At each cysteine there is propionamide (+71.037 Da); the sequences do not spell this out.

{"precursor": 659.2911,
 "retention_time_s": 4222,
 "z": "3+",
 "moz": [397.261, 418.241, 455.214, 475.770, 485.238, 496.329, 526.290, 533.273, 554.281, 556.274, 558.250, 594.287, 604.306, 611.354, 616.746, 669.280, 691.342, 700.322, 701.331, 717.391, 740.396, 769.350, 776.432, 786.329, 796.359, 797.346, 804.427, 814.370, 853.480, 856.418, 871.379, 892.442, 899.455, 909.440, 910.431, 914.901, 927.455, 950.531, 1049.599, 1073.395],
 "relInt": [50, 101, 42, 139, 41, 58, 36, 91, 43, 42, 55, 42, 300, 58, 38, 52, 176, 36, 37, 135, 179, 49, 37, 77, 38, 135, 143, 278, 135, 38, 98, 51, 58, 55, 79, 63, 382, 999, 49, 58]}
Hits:
* FSGLDQCDGGWLADGSVR, carrying a sodium ion in place of a proton (+21.982 Da) at an undetermined site - 0.40
Assigned peaks: y4 (418.241), y5 (533.273), y6 (604.306), y7 (717.391), y14²⁺ (786.329), y16²⁺ (871.379), y17²⁺ (914.901), b10 (1073.395)

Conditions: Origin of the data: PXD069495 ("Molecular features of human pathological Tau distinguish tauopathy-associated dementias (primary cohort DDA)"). The sample was sourced from Homo sapiens. Digestion: trypsin. Acquired on timsTOF Pro.